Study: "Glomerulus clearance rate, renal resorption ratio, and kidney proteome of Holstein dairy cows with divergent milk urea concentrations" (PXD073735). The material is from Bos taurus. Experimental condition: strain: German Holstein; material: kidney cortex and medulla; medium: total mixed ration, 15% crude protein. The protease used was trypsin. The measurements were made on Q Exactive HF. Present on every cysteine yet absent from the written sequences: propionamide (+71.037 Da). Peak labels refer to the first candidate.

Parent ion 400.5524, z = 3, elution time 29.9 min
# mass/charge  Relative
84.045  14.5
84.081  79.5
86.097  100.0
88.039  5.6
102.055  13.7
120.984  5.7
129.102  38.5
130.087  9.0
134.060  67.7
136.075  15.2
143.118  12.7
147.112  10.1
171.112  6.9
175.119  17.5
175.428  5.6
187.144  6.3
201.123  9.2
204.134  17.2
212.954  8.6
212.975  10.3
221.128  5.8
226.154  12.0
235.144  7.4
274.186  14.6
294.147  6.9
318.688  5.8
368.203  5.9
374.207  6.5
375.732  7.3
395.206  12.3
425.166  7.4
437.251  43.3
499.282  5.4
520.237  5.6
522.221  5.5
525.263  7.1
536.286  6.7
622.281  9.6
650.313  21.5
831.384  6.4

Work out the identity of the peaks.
{"imm K-NH3": 84.081, "imm L/I": 86.097, "imm D": 88.039, "imm Y": 136.075, "y1": 175.119, "b2": 226.154, "y2": 274.186, "PPDD internal": 425.166, "y3": 437.251, "PPPDD internal": 522.221, "b6": 650.313}

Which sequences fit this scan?
KPPPDDIYVR
Probability: 0.99

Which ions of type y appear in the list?
y1, y2 and y3.